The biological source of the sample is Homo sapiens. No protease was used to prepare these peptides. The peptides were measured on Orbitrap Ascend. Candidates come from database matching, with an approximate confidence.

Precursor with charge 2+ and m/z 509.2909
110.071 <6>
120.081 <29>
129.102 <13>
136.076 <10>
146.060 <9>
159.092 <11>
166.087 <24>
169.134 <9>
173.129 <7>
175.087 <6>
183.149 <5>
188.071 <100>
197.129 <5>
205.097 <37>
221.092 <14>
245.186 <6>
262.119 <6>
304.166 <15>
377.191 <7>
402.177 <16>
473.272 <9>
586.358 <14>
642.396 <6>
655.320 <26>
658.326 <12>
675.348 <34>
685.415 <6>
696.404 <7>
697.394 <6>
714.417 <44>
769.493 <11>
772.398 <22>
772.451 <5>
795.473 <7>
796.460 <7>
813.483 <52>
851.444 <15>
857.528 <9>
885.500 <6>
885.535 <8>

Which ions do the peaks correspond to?
y1 +W 205.097, y2 +V 304.166, b5 473.272, b6 +I 586.358, b7 +Q 714.417, b8 +V 813.483, b7-H2O 696.404, b7-NH3 697.394, b8-H2O 795.473, b8-NH3 796.460, immonium W 159.092

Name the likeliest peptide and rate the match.
  KSGVTIQVW (99%)

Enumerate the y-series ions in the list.
y1 and y2.

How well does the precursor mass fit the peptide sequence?
The error is +1.7 ppm, given a calculated m/z of 509.2900.

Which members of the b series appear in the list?
b5, b6, b7 and b8.